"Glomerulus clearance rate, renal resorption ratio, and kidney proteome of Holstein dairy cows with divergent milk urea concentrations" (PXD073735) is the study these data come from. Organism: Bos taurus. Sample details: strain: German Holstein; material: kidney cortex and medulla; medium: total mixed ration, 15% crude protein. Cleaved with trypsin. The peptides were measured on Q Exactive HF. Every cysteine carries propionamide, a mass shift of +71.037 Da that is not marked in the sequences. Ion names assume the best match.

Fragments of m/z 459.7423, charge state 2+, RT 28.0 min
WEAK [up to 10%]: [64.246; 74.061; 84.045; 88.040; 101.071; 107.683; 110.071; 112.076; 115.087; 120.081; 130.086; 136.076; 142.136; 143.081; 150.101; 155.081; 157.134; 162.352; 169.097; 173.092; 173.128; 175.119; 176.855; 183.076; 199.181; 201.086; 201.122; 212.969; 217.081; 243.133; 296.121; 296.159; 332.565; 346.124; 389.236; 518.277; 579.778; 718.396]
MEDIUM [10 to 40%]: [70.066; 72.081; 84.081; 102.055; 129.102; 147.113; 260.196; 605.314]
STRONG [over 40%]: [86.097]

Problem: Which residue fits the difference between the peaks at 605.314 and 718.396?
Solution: Peak-to-peak difference 113.082; matches leucine or isoleucine (L/I), residue mass 113.084.

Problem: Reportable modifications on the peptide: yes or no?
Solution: No modification to report.

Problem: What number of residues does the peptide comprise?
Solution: It has 8 residues.

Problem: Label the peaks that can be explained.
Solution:
imm. E-H2O	84.045
imm. K-NH3	84.081
imm. L/I	86.097
a1	102.055
y1-H2O	129.102
y1-NH3	130.086
y1	147.113
a2	173.092
int. LS-CO	173.128
b2-H2O	183.076
b2	201.086
int. LS	201.122
int. SE	217.081
int. EI	243.133
y2	260.196
b3-H2O	296.159
int. SEE	346.124
y3	389.236
y4	518.277
y5	605.314
y6	718.396

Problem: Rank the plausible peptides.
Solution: EALSEEIK
Estimated confidence: firm, 99%

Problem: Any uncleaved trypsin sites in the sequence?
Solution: None.

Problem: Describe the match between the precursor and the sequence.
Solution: With a calculated m/z of 459.7426, the error comes to -0.6 ppm.

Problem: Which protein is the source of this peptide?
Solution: Guanylate kinase (GUK1, P46195), residues 183 to 190.